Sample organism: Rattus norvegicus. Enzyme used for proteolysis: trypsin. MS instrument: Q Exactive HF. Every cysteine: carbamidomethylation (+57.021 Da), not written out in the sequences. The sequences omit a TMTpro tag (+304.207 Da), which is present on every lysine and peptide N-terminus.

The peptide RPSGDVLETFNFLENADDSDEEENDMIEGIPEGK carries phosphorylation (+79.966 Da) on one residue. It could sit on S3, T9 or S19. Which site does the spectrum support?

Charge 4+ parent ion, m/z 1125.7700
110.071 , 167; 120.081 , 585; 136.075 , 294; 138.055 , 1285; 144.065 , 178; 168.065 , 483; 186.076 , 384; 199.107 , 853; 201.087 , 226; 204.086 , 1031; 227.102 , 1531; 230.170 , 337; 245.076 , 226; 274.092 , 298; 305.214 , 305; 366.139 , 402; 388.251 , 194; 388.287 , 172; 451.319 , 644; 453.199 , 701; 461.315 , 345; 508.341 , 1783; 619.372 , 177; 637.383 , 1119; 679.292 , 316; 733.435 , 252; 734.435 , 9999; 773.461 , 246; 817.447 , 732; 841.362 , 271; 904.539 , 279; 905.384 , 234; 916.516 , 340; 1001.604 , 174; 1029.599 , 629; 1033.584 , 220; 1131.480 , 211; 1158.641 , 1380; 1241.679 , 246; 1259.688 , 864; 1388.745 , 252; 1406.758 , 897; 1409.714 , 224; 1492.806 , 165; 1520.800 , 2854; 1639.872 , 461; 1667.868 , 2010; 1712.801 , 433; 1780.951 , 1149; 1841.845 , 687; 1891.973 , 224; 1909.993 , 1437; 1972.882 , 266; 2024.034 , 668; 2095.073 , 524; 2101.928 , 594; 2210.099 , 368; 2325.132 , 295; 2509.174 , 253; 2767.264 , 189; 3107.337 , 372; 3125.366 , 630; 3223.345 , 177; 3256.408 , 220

It sits on S19: RPSGDVLETFNFLENADDS(+79.97)DEEENDMIEGIPEGK. The assignment to S19 agrees with b11 at 1520.800, b12 at 1667.868 and b14 at 1909.993, while the assignment to T9 does not. Evidence: b11 at 1520.800, b12 at 1667.868 and b14 at 1909.993. Fits S19. Does not fit S3.

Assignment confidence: confident, 99%
Fragment ions: y1 451.32; y2 508.34; y3 637.38; y4 734.44; y6 904.54; y7 1033.58; b1 461.32; b5 817.45; b6 916.52; b7 1029.60; b8 1158.64; b9 1259.69; b10 1406.76; b11 1520.80; b12 1667.87; b13 1780.95; b14 1909.99; b15 2024.03; b16 2095.07; b17 2210.10; b18 2325.13; b25 3223.35; y3-H2O 619.37; b9-H2O 1241.68; b10-H2O 1388.75; b14-H2O 1891.97; b20-H3PO4 2509.17; b22-H3PO4 2767.26; b25-H3PO4 3125.37; b26-H3PO4 3256.41; a7 1001.60; a11 1492.81; a12 1639.87; PE-CO internal 199.11; PE internal 227.10; DE internal 245.08; F immonium 120.08; intact tag 305.21